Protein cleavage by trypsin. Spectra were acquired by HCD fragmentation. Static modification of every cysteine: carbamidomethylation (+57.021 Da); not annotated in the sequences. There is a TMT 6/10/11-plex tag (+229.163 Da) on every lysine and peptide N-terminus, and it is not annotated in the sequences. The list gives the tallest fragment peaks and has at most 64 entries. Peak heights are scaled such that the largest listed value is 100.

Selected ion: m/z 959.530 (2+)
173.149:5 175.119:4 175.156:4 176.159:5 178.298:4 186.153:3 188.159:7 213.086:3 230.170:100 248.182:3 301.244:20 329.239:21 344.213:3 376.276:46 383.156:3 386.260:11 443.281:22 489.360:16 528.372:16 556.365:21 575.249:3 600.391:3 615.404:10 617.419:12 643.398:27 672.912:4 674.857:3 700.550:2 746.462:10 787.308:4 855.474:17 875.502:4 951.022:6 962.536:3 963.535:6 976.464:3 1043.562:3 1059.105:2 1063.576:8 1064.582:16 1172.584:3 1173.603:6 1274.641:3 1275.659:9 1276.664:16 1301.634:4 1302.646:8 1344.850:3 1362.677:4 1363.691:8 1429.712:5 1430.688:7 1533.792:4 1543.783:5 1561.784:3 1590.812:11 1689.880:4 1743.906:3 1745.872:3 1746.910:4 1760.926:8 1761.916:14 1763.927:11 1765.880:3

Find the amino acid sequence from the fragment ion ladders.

Charge 2+ and m/z 959.530 put the neutral mass of the precursor at 1917.045 Da.

y ions in order from the C-terminus, measured from water plus a proton (19.018):
y1 376.276: +357.258 = K(+229.16)
y2 489.360: +113.084 = L/I
y3 617.419: +128.059 = Q
y4 746.462: +129.043 = E
y5 875.502: +129.040 = E
y6 962.536: +87.034 = S
y7 1063.576: +101.040 = T
y9 1275.659: +212.083 = a mass that would fit D + P
Taking the last y ion from MH+ leaves 642.39 = a gap that this step does not resolve

The b series is read from the N-terminus and starts from a proton (1.007):
b1 329.239: +328.232 = V with the terminal +229.16
b2 386.260: +57.021 = G
b3 443.281: +57.021 = G
b4 556.365: +113.084 = L/I
b5 643.398: +87.033 = S
b7 855.474: +212.076 = a mass that would fit D + P
b9 1043.562: +188.088 = a mass that would fit S + T
b11 1301.634: +258.072 = a mass that would fit E + E
b12 1429.712: +128.078 = Q
From: last b ion; to: whole peptide (MH+ - H2O); difference: 470.33 = a mass that would fit K(+229.16) + L/I

Reading, N- to C-terminus: VGGLS[gap 212.076]TSEEQLK (unresolved stretches are given as masses). L stands for leucine or isoleucine, which have the same mass.

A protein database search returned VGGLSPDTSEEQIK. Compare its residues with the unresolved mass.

PD weighs 212.080, for the gap of 212.076.
Whole peptide: calculated 1917.046 Da, measured 1917.045.

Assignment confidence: 0.99
Peak annotations:
whole tag	230.170
y1+	376.276
b5+	643.398
b3+	443.281
b1+	329.239
b4+	556.365
a1+	301.244
b7+	855.474
a4+	528.372
y2+	489.360
y3+	617.419
b2+	386.260
a5+	615.404
y4+	746.462
y9+	1275.659
y7+	1063.576
p-NH3++	951.022
b12+	1429.712
y5+	875.502
b11+	1301.634
internal-PD	213.086
y3-NH3+	600.391
b9+	1043.562
y6+	962.536